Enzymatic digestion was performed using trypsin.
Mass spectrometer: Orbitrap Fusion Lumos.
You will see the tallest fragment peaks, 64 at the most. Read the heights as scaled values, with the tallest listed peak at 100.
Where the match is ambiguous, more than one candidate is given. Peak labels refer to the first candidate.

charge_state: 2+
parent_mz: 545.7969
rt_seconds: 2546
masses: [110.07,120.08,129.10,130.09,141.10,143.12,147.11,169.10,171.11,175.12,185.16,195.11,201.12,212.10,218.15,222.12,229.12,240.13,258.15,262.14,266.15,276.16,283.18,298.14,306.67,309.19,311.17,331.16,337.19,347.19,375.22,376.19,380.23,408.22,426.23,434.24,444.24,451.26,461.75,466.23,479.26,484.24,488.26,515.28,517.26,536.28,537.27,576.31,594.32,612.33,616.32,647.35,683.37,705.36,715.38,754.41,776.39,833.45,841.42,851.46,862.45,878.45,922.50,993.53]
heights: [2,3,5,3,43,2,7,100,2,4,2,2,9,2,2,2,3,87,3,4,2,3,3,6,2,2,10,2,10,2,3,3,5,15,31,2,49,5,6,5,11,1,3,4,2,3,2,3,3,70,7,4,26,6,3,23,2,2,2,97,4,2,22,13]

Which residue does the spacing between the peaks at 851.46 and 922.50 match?
The spacing of 71.04 matches alanine (A), whose residue mass is 71.04.

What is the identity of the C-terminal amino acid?
K (lysine).

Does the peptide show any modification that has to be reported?
The answer is no.

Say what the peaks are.
147.11: y1 +K, 276.16: y2 +E, 347.19: y3 +A, 444.24: y4 +P, 515.28: y5 +A, 612.33: y6 +P, 306.67: y6^2+, 683.37: y7 +A, 754.41: y8 +A, 851.46: y9 +P, 426.23: y9^2+, 922.50: y10 +A, 461.75: y10^2+, 993.53: y11 +A, 169.10: b2 +PA, 240.13: b3 +A, 337.19: b4 +P, 408.22: b5 +A, 479.26: b6 +A, 576.31: b7 +P, 647.35: b8 +A, 129.10: y1-18, 130.09: y1-17, 258.15: y2-18, 594.32: y6-18, 833.45: y9-18, 222.12: b3-18, 141.10: a2, 309.19: a4, 380.23: a5, 451.26: a6, 266.15: internal PAP, 298.14: internal PAE, 311.17: internal AAPA, 466.23: internal PAPAE

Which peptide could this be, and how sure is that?
* PAAPAAPAPAEK | 99%